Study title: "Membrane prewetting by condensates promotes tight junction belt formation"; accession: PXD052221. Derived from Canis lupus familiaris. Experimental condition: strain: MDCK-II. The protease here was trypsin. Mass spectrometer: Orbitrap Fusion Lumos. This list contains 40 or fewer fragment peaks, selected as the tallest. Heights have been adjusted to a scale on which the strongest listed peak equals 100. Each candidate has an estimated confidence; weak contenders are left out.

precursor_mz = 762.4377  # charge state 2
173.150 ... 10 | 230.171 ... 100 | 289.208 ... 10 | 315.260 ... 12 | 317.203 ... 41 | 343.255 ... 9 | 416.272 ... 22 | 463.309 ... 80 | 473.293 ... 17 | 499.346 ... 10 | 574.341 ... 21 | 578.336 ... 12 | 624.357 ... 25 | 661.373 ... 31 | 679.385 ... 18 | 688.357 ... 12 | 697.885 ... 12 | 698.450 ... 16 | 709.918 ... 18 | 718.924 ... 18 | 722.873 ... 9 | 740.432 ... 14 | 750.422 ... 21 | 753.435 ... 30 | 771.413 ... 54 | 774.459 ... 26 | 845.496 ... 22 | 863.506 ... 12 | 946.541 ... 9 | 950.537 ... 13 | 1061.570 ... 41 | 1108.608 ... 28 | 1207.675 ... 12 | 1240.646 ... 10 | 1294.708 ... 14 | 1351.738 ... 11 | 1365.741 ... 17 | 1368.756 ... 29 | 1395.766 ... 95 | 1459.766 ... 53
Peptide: [TMT6plex]-SVGTSLATDK[TMT6plex]S
ID confidence: 0.99
Also possible: none close
Elemental formula: C59[13C]8H116N14[15N]2O23 | Precursor mass error: +0.0 ppm | Explained intensity: 58% | Neutral mass: 1522.861 Da
Annotation:
463.309 y2
578.336 y3
679.385 y4
750.422 y5
863.506 y6
950.537 y7
1108.608 y9
1207.675 y10
317.203 b1
416.272 b2
473.293 b3
574.341 b4
661.373 b5
774.459 b6
845.496 b7
946.541 b8
1061.570 b9
709.918 b10^2
289.208 a1
753.435 precursor-H2O^2
230.171 tag ion